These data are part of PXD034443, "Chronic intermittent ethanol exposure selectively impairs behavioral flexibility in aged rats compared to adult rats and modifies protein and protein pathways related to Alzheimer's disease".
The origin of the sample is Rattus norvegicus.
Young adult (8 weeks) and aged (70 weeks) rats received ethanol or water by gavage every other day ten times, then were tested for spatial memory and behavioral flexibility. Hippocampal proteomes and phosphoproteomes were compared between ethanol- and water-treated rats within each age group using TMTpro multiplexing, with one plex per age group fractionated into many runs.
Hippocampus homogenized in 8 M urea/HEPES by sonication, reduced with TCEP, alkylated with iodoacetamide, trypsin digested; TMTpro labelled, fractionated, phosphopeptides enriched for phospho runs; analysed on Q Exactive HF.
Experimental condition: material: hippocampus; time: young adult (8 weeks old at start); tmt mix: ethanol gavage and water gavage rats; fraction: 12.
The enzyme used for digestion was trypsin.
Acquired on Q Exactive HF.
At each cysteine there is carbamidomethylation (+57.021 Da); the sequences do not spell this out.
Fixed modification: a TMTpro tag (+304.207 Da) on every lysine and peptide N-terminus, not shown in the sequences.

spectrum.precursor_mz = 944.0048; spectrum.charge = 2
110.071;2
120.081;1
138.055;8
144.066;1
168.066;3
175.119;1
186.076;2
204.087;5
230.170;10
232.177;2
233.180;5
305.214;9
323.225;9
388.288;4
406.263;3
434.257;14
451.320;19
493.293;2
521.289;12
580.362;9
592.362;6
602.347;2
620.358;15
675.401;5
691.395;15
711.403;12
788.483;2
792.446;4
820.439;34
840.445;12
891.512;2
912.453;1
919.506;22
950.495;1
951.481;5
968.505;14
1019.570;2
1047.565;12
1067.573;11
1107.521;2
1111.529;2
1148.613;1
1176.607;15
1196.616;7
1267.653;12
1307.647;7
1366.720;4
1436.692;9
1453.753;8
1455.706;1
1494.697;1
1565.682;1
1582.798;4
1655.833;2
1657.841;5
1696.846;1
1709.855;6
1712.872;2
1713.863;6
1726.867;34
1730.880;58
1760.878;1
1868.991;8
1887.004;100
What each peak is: 1887.00 -> precursor; 820.44 -> b5; 919.51 -> b6; 451.32 -> y1; 620.36 -> b3; 691.40 -> b4; 1176.61 -> b8; 434.26 -> b1; 968.51 -> y5; 1047.57 -> b7; 711.40 -> y3; 1267.65 -> y8; 521.29 -> b2; 840.45 -> y4; 1067.57 -> y6; 580.36 -> y2; 305.21 -> intact tag; 1436.69 -> b10; 1453.75 -> y10; 1196.62 -> y7; 1307.65 -> b9; 592.36 -> a3; 951.48 -> y5-NH3; 792.45 -> a5; 1366.72 -> y9; 406.26 -> a1; 891.51 -> a6; 493.29 -> a2; 1019.57 -> a7; 602.35 -> b3-H2O; 950.50 -> y5-H2O; 1148.61 -> a8
Proposed peptide: ESVAEVQEMEK
Confidence in the match: 0.99
Modifications: only the fixed ones
Precursor error: -0.1 ppm
Explained intensity: 68%
Backbone bonds with an ion: 10 of 10
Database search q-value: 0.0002
Species: Rattus norvegicus
Residues the ladder does not order: none